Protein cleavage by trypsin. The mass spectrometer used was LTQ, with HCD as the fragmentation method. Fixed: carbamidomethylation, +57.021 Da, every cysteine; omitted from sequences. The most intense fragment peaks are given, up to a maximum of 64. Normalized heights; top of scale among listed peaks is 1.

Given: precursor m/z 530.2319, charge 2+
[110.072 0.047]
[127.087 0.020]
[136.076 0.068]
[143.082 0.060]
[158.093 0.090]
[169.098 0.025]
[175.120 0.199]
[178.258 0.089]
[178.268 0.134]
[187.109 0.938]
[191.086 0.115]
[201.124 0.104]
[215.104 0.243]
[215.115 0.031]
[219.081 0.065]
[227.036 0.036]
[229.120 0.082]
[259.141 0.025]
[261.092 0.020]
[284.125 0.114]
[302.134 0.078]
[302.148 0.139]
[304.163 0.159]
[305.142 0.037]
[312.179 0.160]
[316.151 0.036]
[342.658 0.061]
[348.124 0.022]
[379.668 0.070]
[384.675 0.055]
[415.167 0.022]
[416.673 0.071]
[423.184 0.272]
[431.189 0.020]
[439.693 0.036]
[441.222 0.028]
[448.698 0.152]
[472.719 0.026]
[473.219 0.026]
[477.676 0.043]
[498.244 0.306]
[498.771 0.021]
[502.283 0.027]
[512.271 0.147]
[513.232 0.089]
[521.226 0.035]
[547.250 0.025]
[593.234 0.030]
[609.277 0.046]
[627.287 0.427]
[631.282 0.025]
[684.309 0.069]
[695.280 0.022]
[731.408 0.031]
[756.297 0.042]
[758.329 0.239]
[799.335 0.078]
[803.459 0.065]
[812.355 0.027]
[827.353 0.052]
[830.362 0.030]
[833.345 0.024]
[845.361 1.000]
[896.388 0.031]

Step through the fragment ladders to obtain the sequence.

The neutral mass of the precursor (m/z 530.2319, 2+) is 1058.449 Da.

y-ion series, C-terminus onward, starting at 19.018 (water plus a proton):
y1 175.120: +156.102 = R
y2 312.179: +137.059 = H
y3 441.222: +129.043 = E
y4 498.244: +57.022 = G
y5 627.287: +129.043 = E
y6 758.329: +131.042 = M
y7 845.361: +87.032 = S
Beyond the last y ion, up to the whole peptide (MH+): 214.10 = a gap consistent with D + V

b series, reading in from the N-terminus, initial value a proton (1.007):
b2 215.104: +214.097 = a gap consistent with D + V
b3 302.134: +87.030 = S

That gives [gap 214.097]SMEGEHR; these steps do not settle the rest.

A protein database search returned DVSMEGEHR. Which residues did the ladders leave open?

DV weighs 214.095, for the gap of 214.097.
Its calculated mass is 1058.445 Da, and the precursor gives 1058.449.

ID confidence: 99%
Peak labels:
110.072 imm(H)
158.093 y1-17
175.120 y1
187.109 a2
191.086 int(SM-28)
215.104 b2
219.081 int(SM)
261.092 int(ME)
284.125 b3-18
302.134 b3
305.142 y5-18^2
312.179 y2
348.124 int(SME)
379.668 y6^2
415.167 b4-18
423.184 y7^2
441.222 y3
472.719 y8^2
473.219 y8^2 M+1
498.244 y4
521.226 precursor-18^2
609.277 y5-18
627.287 y5
758.329 y6
827.353 y7-18
845.361 y7